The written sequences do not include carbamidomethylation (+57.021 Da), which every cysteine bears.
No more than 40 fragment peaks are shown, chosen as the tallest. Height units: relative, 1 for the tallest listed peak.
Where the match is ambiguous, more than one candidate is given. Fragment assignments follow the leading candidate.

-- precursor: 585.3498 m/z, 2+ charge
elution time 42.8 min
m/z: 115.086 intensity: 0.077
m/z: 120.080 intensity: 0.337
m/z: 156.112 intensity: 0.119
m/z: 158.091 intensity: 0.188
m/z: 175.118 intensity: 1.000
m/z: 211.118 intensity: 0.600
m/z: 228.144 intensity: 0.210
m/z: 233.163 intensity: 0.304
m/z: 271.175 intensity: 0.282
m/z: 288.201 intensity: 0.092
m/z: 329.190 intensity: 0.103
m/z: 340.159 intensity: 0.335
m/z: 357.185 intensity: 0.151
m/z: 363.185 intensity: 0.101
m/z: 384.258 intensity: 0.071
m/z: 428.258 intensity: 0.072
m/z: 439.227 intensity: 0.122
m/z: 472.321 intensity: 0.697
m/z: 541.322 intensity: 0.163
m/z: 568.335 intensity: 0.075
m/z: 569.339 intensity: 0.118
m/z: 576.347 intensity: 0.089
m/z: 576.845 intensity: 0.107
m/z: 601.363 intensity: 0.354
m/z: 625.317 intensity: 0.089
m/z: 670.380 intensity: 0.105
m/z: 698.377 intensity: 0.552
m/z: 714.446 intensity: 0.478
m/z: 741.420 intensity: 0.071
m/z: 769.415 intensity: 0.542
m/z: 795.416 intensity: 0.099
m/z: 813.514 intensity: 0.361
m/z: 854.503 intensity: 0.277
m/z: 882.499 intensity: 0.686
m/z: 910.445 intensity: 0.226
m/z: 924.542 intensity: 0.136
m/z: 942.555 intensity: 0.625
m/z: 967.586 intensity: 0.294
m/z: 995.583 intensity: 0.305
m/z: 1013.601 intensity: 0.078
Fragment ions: 175.118 -> y1 +R; 288.201 -> y2 +L; 472.321 -> y4 +AL; 601.363 -> y5 +E; 714.446 -> y6 +I; 813.514 -> y7 +V; 942.555 -> y8 +E; 228.144 -> b2 +AR; 357.185 -> b3 +E; 569.339 -> b5 +VI; 698.377 -> b6 +E; 769.415 -> b7 +A; 882.499 -> b8 +L; 995.583 -> b9 +L; 158.091 -> y1-17; 271.175 -> y2-17; 384.258 -> y3-17; 924.542 -> y8-18; 541.322 -> y9-17^2; 211.118 -> b2-17; 340.159 -> b3-17; 439.227 -> b4-17; 329.190 -> a3; 670.380 -> a6; 741.420 -> a7; 854.503 -> a8; 967.586 -> a9; 576.347 -> precursor-18^2; 576.845 -> precursor-18^2 isotope
Peptide: AREVIEALLR
Estimated confidence: 99%
Formula: C51H92N16O15 | Theoretical neutral mass: 1168.6928 Da | Explained intensity: 85% | Protein match: Ras association domain-containing protein 1 (RASSF1, Q9NS23) | Location: 226-235 | Organism: Homo sapiens | Observed mass: 1168.685 Da

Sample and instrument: Taxon: Homo sapiens. Enzyme used for proteolysis: trypsin. The fragmentation method was HCD.